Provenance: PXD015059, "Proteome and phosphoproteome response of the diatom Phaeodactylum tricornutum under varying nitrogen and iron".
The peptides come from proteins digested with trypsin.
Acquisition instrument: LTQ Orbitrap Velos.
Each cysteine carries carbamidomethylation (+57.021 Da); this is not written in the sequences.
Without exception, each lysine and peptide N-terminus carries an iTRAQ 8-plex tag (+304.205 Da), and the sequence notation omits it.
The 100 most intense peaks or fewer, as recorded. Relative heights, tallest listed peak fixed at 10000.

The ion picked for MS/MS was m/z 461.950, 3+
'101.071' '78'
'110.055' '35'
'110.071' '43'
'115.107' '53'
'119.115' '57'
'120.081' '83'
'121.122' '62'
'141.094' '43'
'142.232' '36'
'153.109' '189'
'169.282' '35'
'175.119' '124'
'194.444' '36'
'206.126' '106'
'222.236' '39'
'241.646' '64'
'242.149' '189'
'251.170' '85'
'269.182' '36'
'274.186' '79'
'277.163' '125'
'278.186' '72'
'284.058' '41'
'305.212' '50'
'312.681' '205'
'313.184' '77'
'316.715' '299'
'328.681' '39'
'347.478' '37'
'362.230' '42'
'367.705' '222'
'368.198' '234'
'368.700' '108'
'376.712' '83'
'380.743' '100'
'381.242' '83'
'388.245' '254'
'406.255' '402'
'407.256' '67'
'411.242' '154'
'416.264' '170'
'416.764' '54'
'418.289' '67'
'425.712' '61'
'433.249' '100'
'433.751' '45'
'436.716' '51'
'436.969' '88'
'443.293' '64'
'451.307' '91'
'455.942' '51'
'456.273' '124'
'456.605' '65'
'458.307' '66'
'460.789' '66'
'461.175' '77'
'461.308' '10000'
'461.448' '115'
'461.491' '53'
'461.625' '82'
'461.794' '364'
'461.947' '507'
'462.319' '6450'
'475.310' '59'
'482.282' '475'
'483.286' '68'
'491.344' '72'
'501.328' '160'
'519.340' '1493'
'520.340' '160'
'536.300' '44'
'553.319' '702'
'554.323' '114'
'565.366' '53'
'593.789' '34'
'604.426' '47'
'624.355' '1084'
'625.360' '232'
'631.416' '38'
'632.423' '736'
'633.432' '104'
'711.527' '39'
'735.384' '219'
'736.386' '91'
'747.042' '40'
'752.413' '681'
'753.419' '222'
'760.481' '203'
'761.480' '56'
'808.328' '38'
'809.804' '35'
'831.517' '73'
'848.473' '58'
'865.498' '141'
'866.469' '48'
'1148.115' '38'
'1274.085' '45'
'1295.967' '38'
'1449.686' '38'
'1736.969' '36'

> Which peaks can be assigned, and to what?
175.119 y1+ +R | 274.186 y2+ +V | 411.242 y3+ +H | 206.126 y3++ | 482.282 y4+ +A | 241.646 y4++ | 553.319 y5+ +A | 277.163 y5++ | 624.355 y6+ +A | 312.681 y6++ | 752.413 y7+ +Q | 376.712 y7++ | 865.498 y8+ +L | 433.249 y8++ | 406.255 b1+ +T | 519.340 b2+ +I | 632.423 b3+ +L | 760.481 b4+ +Q | 831.517 b5+ +A | 536.300 y5-NH3+ | 735.384 y7-NH3+ | 368.198 y7-NH3++ | 848.473 y8-NH3+ | 501.328 b2-H2O+ | 491.344 a2+ | 604.426 a3+ | 455.942 precursor-H2O+++ | 456.273 precursor-NH3+++ | 461.947 precursor+++ | 242.149 internal-LQ | 313.184 internal-LQA | 101.071 imm Q | 110.071 imm H | 305.212 whole tag | 115.107 reporter | 119.115 reporter | 121.122 reporter | 368.700 y7-NH3++ isotope | 407.256 b1+ isotope | 433.751 y8++ isotope | 456.605 precursor-NH3+++ isotope | 483.286 y4+ isotope | 520.340 b2+ isotope | 554.323 y5+ isotope | 625.360 y6+ isotope | 633.432 b3+ isotope | 736.386 y7-NH3+ isotope | 753.419 y7+ isotope | 761.480 b4+ isotope

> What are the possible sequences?
TILQAAAHVR
Reliability: firm

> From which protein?
Uncharacterized protein (PHATRDRAFT_48895, B7G8S0), residues 246 to 255.